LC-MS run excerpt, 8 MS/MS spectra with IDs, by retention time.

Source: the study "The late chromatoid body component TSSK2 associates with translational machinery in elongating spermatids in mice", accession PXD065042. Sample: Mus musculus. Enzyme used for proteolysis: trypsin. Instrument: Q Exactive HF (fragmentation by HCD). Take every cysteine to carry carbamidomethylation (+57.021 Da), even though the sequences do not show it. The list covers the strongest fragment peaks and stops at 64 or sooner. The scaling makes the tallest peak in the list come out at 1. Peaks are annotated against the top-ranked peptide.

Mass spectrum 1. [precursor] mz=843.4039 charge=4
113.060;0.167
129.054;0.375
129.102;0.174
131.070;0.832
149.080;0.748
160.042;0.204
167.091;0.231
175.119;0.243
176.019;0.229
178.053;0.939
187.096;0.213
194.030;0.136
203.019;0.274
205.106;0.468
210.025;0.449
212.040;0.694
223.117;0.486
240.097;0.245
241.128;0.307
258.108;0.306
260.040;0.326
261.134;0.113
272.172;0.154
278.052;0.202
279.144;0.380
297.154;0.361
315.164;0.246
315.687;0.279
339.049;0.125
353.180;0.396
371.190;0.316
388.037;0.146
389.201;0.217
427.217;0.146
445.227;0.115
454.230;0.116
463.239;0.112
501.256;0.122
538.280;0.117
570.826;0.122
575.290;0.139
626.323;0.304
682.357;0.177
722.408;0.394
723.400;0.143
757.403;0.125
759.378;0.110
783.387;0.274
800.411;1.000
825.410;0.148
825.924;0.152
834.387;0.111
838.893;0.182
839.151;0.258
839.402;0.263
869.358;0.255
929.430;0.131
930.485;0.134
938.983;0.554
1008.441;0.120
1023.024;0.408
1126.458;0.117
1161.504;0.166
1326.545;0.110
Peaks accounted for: 175.119 is y1, 315.687 is y5 2+, 757.403 is y13 2+, 825.924 is y14 2+, 938.983 is y16 2+, 626.323 is y16 3+, 1023.024 is y18 2+, 682.357 is y18 3+, 258.108 is b2, 371.190 is b3, 1326.545 is b12, 240.097 is b2-H2O, 353.180 is b3-H2O, 454.230 is b4-H2O, 838.893 is parent-H2O 4+, 839.151 is parent-NH3 4+, 839.402 is parent-NH3 4+ iso1
Candidate: EQLTEHNGTDNSPAPEHNQEVGLKDGRIER
P(correct): 90%
Close rivals: none close
Modifications: none
Cleavages seen: 8 of 29
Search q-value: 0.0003
Neutral mass: 3369.586 Da

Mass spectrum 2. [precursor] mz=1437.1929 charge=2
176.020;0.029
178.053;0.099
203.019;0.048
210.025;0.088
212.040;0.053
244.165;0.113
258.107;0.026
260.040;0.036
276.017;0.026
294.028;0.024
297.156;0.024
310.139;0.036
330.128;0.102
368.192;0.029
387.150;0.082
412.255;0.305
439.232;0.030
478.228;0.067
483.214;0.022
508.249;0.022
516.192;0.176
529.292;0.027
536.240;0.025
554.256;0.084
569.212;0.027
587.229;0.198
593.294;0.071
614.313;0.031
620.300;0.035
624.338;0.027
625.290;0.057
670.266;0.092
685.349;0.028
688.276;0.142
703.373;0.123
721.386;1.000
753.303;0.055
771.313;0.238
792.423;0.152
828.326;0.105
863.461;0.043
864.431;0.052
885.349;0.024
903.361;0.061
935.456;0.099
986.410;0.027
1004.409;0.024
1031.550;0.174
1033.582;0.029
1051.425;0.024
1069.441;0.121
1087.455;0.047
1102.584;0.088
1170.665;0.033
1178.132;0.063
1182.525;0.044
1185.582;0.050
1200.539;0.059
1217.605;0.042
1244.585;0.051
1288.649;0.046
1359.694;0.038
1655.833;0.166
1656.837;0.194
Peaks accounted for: 244.165 is y2, 412.255 is y4, 624.338 is y6, 721.386 is y7, 792.423 is y8, 863.461 is y9, 1031.550 is y11, 1102.584 is y12, 1217.605 is y13, 1288.649 is y14, 1359.694 is y15, 1655.833 is y18, 330.128 is b3, 387.150 is b4, 516.192 is b5, 587.229 is b6, 688.276 is b7, 903.361 is b10, 1004.409 is b11, 703.373 is y7-H2O, 670.266 is b7-H2O, 771.313 is b8-H2O, 885.349 is b10-H2O, 986.410 is b11-H2O, 1087.455 is b12-H2O, 1200.539 is b13-H2O, 258.107 is internal EAG, 297.156 is internal PQA, 310.139 is internal PPD, 368.192 is internal PQAA, 439.232 is internal PQAAA, 478.228 is internal PPDPA, 554.256 is internal PQAAAD, 1656.837 is y18 iso1
Candidate: [Acetyl]-SEAGEATTGGTTLPQAAADAPAAAPPDPAPK
P(correct): 99%
Close rivals: none close
Modifications: acetylation on the N-terminus
Cleavages seen: 19 of 30
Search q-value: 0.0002
Neutral mass: 2872.371 Da

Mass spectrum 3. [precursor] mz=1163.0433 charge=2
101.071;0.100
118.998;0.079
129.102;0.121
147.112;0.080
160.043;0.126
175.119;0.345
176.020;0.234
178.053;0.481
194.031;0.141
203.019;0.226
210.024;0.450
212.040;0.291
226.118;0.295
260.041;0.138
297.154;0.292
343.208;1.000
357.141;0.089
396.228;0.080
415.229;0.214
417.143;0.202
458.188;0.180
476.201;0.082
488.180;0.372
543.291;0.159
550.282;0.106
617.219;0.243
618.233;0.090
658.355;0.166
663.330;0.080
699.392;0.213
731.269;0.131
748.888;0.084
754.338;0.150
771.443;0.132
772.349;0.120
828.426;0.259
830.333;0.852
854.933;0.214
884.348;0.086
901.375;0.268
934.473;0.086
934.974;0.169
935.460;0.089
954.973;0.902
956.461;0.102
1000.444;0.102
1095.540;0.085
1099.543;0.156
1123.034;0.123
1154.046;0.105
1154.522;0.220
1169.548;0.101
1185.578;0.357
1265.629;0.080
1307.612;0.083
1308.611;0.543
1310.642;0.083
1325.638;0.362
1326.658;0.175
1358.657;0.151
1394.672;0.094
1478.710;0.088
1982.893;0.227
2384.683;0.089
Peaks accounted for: 175.119 is y1, 343.208 is y3, 543.291 is y5, 699.392 is y6, 828.426 is y7, 1099.543 is y10, 550.282 is y10 2+, 1325.638 is y12, 663.330 is y12 2+, 854.933 is y16 2+, 954.973 is y18 2+, 417.143 is b3, 488.180 is b4, 617.219 is b5, 731.269 is b6, 830.333 is b7, 901.375 is b8, 1000.444 is b9, 1982.893 is b18, 1307.612 is y12-H2O, 1308.611 is y12-NH3, 1478.710 is y14-NH3, 884.348 is b8-NH3, 1154.046 is parent-H2O 2+, 1154.522 is parent-NH3 2+, 101.071 is Q immonium
Candidate: [Acetyl]-MQDAENVAVPEAAEERAEPAR
P(correct): 99%
Close rivals: none close
Modifications: acetylation on the N-terminus
Cleavages seen: 13 of 20
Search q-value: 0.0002
Neutral mass: 2324.072 Da

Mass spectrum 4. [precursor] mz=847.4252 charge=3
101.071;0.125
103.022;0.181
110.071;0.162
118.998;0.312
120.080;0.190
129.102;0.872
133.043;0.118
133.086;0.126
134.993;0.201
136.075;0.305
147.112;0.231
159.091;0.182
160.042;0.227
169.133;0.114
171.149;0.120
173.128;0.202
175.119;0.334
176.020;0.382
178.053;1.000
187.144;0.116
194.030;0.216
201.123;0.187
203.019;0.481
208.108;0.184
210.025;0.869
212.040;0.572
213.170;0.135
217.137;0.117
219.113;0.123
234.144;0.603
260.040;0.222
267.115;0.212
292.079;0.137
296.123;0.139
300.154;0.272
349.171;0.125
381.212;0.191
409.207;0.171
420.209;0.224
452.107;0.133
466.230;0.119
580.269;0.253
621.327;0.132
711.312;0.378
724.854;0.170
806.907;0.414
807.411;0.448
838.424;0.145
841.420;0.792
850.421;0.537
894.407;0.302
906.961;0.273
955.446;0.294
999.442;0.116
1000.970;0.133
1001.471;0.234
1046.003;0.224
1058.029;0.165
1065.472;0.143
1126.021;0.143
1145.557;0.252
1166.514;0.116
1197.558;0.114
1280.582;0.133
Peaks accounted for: 147.112 is y1, 234.144 is y2, 349.171 is y3, 420.209 is y4, 806.907 is y15 2+, 850.421 is y16 2+, 906.961 is y17 2+, 1058.029 is y20 2+, 841.420 is b8, 129.102 is y1-H2O, 208.108 is b2-H2O, 296.123 is b3-NH3, 409.207 is b4-NH3, 466.230 is b5-NH3, 580.269 is b6-NH3, 711.312 is b7-NH3, 1145.557 is b22-NH3 2+, 101.071 is a1, 300.154 is internal IAD, 807.411 is y15 2+ iso1
Candidate: QPSLGNMISPPSRPQSAQMIADSK
P(correct): 90%
Close rivals: none close
Modifications: none
Cleavages seen: 8 of 23
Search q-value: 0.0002
Neutral mass: 2539.254 Da

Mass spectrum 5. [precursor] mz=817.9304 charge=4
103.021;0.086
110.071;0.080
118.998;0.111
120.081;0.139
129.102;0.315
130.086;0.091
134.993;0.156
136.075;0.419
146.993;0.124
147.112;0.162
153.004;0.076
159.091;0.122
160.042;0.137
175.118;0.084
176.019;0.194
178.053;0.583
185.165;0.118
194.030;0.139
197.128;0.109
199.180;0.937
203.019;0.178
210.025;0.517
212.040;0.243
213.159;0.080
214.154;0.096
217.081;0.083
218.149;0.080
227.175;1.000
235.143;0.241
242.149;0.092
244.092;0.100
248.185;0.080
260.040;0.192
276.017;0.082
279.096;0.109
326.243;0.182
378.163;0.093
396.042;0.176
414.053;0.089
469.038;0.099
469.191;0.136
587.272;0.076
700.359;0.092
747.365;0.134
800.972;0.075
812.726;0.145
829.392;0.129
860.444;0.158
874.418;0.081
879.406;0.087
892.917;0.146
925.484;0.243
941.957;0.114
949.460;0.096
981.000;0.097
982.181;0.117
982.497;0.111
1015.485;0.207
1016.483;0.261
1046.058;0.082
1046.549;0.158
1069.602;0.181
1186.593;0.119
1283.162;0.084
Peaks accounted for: 147.112 is y1, 218.149 is y2, 874.418 is y7, 925.484 is y16 2+, 1046.058 is y18 2+, 227.175 is b2, 326.243 is b3, 129.102 is y1-H2O, 130.086 is y1-NH3, 747.365 is y13-H2O 2+, 981.000 is y17-NH3 2+, 199.180 is a2, 378.163 is internal VYD, 110.071 is H immonium, 136.075 is Y immonium
Candidate: LLVYDTSDGTLLQPLKGHKDTVYCVAYAK
P(correct): 90%
Close rivals: none close
Modifications: only the fixed ones
Cleavages seen: 7 of 28
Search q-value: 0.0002
Neutral mass: 3267.692 Da

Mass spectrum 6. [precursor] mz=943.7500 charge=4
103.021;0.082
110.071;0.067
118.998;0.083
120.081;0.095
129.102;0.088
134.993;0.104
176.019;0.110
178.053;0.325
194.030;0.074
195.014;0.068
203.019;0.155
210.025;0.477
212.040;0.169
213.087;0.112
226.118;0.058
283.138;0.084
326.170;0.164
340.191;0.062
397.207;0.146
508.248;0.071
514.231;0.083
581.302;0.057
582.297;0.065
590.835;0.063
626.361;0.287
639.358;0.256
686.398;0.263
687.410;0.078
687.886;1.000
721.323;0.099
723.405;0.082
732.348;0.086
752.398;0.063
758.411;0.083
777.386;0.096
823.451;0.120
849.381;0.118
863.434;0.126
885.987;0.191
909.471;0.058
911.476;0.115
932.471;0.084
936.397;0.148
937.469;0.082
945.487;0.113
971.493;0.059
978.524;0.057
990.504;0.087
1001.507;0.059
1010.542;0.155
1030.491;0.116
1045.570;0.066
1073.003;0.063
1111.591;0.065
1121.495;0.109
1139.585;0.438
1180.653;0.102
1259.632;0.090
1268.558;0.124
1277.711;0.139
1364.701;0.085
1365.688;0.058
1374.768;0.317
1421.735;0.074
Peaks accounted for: 686.398 is y6, 823.451 is y7, 1180.653 is y10, 590.835 is y10 2+, 1277.711 is y11, 639.358 is y11 2+, 1374.768 is y12, 687.886 is y12 2+, 885.987 is y16 2+, 978.524 is y18 2+, 626.361 is b5, 723.405 is b6, 911.476 is b8, 1010.542 is b9, 1139.585 is b10, 1364.701 is b13, 1421.735 is b14, 937.469 is b19 2+, 1001.507 is b20 2+, 1111.591 is a10, 213.087 is internal PD, 226.118 is internal QP, 283.138 is internal QPG, 326.170 is internal VEP, 397.207 is internal PDLA, 508.248 is internal PGAGPQ, 514.231 is internal PGMVE, 581.302 is internal PQGLGQ, 110.071 is H immonium, 120.081 is F immonium
Candidate: LDRIQPGMVEPGAGPQGLGQPDLAPPPFIHPGIFPR
P(correct): 90%
Close rivals: none close
Modifications: none
Cleavages seen: 15 of 35
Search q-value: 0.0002
Neutral mass: 3770.971 Da

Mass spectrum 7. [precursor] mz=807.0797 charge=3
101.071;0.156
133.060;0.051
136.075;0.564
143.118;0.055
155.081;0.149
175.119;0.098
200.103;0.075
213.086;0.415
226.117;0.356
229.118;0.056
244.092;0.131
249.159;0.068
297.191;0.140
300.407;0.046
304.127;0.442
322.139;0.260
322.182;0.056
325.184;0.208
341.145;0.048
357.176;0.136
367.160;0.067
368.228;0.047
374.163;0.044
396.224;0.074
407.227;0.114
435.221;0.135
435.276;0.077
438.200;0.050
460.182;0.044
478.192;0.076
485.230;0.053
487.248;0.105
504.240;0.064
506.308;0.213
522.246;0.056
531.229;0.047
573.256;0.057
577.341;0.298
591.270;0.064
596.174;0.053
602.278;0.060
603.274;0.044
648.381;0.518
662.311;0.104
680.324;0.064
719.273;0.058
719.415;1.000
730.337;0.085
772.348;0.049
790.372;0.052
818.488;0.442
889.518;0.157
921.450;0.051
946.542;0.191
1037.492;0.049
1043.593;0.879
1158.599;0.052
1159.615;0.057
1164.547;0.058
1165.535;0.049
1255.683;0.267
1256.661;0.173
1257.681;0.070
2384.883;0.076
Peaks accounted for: 175.119 is y1, 322.182 is y2, 435.276 is y3, 506.308 is y4, 577.341 is y5, 648.381 is y6, 719.415 is y7, 818.488 is y8, 889.518 is y9, 946.542 is y10, 1043.593 is y11, 1255.683 is y13, 322.139 is b3, 435.221 is b4, 522.246 is b5, 680.324 is b7, 921.450 is b9, 1164.547 is b11, 304.127 is b3-H2O, 504.240 is b5-H2O, 591.270 is b6-H2O, 662.311 is b7-H2O, 790.372 is b8-H2O, 407.227 is a4, 155.081 is internal PG, 200.103 is internal AQ, 213.086 is internal PD, 226.117 is internal QP, 229.118 is internal LD, 244.092 is internal DQ, 325.184 is internal PGAV, 341.145 is internal DQP, 357.176 is internal QLD, 367.160 is internal PDPG, 374.163 is internal SSAQ, 396.224 is internal PGAVA, 485.230 is internal QLDQ, 101.071 is Q immonium, 136.075 is Y immonium
Candidate: ASYISSAQLDQPDPGAVAAAAIFR
P(correct): 99%
Close rivals: none close
Modifications: none
Cleavages seen: 17 of 23
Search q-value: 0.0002
Neutral mass: 2418.217 Da

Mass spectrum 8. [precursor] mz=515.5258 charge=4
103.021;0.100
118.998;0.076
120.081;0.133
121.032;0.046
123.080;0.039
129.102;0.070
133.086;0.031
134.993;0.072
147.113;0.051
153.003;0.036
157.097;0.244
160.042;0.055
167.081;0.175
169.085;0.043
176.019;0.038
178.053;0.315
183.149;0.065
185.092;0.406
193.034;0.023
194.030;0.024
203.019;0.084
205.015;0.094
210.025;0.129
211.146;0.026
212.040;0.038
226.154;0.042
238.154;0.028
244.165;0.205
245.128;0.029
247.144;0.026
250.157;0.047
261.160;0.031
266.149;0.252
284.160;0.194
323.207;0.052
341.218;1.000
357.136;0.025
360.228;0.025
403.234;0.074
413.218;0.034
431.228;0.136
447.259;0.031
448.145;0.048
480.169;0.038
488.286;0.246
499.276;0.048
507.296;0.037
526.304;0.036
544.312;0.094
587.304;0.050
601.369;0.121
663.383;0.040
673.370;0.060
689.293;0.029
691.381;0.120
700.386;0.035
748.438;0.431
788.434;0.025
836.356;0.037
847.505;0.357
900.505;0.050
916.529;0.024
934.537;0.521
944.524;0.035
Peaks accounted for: 587.304 is y5, 700.386 is y6, 900.505 is y8, 507.296 is y9 2+, 689.293 is b6, 836.356 is b7, 120.081 is F immonium
Candidate: KMDEQGFLPISLIAGFHR
P(correct): 90%
Close rivals: none close
Modifications: none
Cleavages seen: 6 of 17
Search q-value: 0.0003
Neutral mass: 2058.074 Da